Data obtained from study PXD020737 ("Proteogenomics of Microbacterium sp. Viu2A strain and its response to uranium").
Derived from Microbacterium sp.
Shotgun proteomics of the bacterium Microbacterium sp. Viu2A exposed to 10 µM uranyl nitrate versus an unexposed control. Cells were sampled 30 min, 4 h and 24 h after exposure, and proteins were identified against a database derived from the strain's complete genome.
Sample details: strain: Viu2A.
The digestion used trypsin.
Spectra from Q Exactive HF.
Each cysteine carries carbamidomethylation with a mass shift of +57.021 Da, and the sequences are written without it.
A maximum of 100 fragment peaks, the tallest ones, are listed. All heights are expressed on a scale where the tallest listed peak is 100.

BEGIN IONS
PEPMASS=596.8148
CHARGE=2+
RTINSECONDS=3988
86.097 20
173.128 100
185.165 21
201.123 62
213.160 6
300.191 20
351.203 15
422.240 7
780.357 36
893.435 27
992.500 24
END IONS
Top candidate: SIVLNDEAFGK, 99%
Modifications: none
Chemical formula: C53H85N13O18
Calculated monoisotopic mass: 1191.6136 Da
Bond coverage: 5 of 10
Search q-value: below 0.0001
Annotation:
y3 351.203
y4 422.240
y7 780.357
y8 893.435
y9 992.500
b2 201.123
b3 300.191
a2 173.128
int IV-28 185.165
int IV 213.160
imm L/I 86.097